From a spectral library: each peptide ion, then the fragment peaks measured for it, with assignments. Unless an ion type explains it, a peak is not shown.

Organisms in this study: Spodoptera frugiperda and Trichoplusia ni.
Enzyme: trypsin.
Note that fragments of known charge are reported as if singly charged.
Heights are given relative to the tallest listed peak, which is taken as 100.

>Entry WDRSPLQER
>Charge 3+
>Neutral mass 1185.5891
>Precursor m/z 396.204
|M/Z|rel. int. [%]|annotation|
|:-:|:-:|:-:|
|158.09|6|y1-NH3|
|159.09|26|Imm-W|
|175.12|22|y1|
|272.13|5|int. DR|
|286.15|2|y2-H2O|
|287.13|3|y2-NH3|
|304.16|10|y2|
|359.17|5|int. DRS|
|414.21|3|y3-H2O|
|415.19|14|y3-NH3|
|432.22|55|y3|
|434.24|2|y7-H2O++|
|458.21|3|b3|
|491.76|3|y8-H2O++|
|517.25|4|a4|
|528.22|12|b4-NH3|
|545.24|5|b4|
|545.31|9|y4|
|625.34|2|y5-NH3|
|642.36|19|y5|
|727.39|4|a6|
|729.39|15|y6|
|738.36|3|b6-NH3|
|755.39|2|b6|
|868.47|5|y7-NH3|
|885.49|33|y7|
|983.49|14|y8-NH3|
|1000.52|100|y8|
//
Assignment confidence: very strong, 99%

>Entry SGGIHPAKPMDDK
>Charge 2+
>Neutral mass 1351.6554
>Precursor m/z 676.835
|M/Z|rel. int. [%]|annotation|
|:-:|:-:|:-:|
|129.10|4|y1-H2O|
|130.09|2|y1-NH3|
|147.11|3|y1|
|202.08|3|b3|
|229.10|2|int. PM|
|235.12|3|int. HP|
|262.14|18|y2|
|297.20|3|int. PAK|
|377.17|6|y3|
|424.23|21|a5|
|452.23|38|b5|
|459.15|4|int. PMDD|
|510.75|4|y9-H2O++|
|605.26|36|y5|
|667.84|2|prec-H2O++|
|668.34|3|prec-H2O++ M+1|
|733.36|3|y6|
|748.41|13|b8|
|804.40|2|y7|
|901.44|77|y8|
|976.51|2|b10|
|1020.49|3|y9-H2O|
|1038.51|19|y9|
|1091.54|11|b11|
|1206.56|15|b12|
|1352.67|100|prec|
//
Assignment confidence: very strong, 99%

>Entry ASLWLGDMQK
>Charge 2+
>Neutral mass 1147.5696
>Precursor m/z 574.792
|M/Z|rel. int. [%]|annotation|
|:-:|:-:|:-:|
|129.10|8|y1-H2O|
|131.08|2|a2|
|147.11|11|y1|
|159.08|7|b2|
|159.09|52|Imm-W|
|254.15|32|b3-H2O|
|258.14|4|y2-NH3|
|260.10|3|int. MQ|
|272.18|15|int. LW-CO|
|275.17|14|y2|
|286.14|5|int. LGD|
|300.17|20|int. LW|
|304.10|4|int. GDM|
|406.21|14|y3|
|430.24|3|a4|
|458.24|11|b4|
|521.24|5|y4|
|578.26|87|y5|
|691.35|100|y6|
|877.42|79|y7|
|990.50|11|y8|
//
Assignment confidence: very strong, 99%

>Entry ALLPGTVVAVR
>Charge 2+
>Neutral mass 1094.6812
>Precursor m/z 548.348
|M/Z|rel. int. [%]|annotation|
|:-:|:-:|:-:|
|127.09|4|int. PG-CO|
|155.08|10|int. PG|
|157.13|34|a2|
|158.09|3|y1-NH3|
|171.11|3|int. VA|
|173.13|4|int. TV-CO|
|175.12|21|y1|
|183.11|4|int. TV-H2O|
|183.15|9|int. LP-CO|
|185.13|43|b2|
|199.18|3|int. LL-CO|
|201.12|5|int. TV|
|211.14|5|int. LP|
|227.17|2|int. LL|
|238.12|3|int. PGT-H2O|
|256.13|6|int. PGT|
|258.14|3|int. GTV|
|345.22|6|y3|
|355.20|6|int. PGTV|
|444.29|14|y4|
|454.27|3|int. PGTVV|
|525.30|3|int. PGTVVA|
|543.36|8|y5|
|626.40|2|y6-H2O|
|644.41|10|y6|
|683.42|3|y7-H2O|
|701.43|27|y7|
|780.47|17|y8-H2O|
|798.48|100|y8|
|911.57|5|y9|
//
Assignment confidence: very strong, 99%

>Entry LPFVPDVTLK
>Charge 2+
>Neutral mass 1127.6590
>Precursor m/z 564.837
|M/Z|rel. int. [%]|annotation|
|:-:|:-:|:-:|
|120.08|5|Imm-F|
|129.10|8|y1-H2O|
|147.11|5|y1|
|183.15|25|a2|
|211.14|18|b2|
|217.13|16|int. PF-CO|
|245.13|34|int. PF|
|260.20|5|y2|
|344.20|13|int. PFV|
|358.21|8|b3|
|361.25|7|y3|
|460.31|6|y4|
|672.39|100|y6|
|771.47|45|y7|
|918.53|41|y8|
|1015.58|57|y9|
//
Assignment confidence: very strong, 99%